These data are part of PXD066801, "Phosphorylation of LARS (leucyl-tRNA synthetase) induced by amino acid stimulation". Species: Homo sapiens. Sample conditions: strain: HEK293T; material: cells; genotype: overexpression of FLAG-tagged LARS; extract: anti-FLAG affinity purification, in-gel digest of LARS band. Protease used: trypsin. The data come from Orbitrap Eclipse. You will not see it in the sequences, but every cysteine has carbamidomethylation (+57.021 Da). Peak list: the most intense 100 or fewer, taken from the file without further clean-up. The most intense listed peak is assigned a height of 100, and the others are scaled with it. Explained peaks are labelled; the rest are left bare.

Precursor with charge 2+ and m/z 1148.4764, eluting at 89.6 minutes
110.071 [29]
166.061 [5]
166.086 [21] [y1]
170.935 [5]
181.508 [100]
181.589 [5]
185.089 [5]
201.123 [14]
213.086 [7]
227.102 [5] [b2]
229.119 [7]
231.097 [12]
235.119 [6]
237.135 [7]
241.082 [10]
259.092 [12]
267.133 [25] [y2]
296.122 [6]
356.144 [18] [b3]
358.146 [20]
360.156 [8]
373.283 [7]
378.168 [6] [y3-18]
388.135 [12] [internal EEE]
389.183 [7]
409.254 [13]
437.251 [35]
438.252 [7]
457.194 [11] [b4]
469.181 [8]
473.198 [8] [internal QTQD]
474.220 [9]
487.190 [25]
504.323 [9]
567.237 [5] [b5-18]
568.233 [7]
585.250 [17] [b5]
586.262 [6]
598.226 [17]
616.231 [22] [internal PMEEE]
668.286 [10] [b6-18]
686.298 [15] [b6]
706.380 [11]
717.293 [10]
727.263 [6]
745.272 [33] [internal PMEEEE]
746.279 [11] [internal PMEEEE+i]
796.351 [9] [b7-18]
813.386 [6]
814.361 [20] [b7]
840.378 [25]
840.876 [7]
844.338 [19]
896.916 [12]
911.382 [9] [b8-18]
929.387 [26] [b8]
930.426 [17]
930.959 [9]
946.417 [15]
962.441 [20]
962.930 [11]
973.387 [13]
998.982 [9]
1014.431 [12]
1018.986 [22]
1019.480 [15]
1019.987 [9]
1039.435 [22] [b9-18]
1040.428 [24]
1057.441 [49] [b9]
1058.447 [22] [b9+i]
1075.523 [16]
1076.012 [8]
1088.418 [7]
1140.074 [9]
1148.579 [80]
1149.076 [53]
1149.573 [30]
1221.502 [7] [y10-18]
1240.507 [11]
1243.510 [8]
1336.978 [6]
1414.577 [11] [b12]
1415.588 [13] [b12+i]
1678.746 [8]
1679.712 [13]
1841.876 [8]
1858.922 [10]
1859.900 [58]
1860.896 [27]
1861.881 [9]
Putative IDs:
#1 PEETQTQDQPMEEEEVETF: 0.99
Modified residues: none
Formula: C95H142N22O42S
Precursor error: +0.4 ppm
Cleavages seen: 11 of 18
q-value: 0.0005
Measured neutral mass: 2294.938 Da